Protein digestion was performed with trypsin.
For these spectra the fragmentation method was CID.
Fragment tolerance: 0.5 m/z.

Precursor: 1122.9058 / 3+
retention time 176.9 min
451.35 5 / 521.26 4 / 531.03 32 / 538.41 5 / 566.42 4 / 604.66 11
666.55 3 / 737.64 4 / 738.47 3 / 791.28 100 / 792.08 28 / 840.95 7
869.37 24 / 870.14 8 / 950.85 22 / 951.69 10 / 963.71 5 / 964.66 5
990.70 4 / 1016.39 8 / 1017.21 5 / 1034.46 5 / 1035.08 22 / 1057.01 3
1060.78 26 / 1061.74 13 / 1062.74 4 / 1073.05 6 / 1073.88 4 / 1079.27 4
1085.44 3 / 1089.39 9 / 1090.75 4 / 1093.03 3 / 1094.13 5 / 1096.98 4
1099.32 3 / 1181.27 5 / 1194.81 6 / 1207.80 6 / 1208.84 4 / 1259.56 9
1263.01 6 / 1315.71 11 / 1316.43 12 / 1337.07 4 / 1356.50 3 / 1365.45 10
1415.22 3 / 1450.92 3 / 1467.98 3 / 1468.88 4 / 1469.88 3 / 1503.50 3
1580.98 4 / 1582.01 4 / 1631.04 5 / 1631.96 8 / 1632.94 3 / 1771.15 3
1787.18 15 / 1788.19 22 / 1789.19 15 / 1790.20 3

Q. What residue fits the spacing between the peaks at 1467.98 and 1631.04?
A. The difference is 163.06, which corresponds to tyrosine (Y), residue mass 163.06.

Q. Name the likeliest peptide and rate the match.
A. DNNPVVVLENELMYGVPFEFPPEAQSK[TMTpro]
Posterior probability: 99%

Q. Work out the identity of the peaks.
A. 451.35 y1+, 538.41 y2+, 666.55 y3+, 737.64 y4+, 1060.78 y7+, 531.03 y7++, 1207.80 y8+, 604.66 y8++, 1580.98 y11+, 791.28 y11++, 869.37 y13++, 950.85 y14++, 1467.98 b13+, 1631.04 b14+, 1787.18 b16+, 1415.22 b25++, 1016.39 y15++ or b18++, 1061.74 y7+ iso1, 1208.84 y8+ iso1, 1582.01 y11+ iso1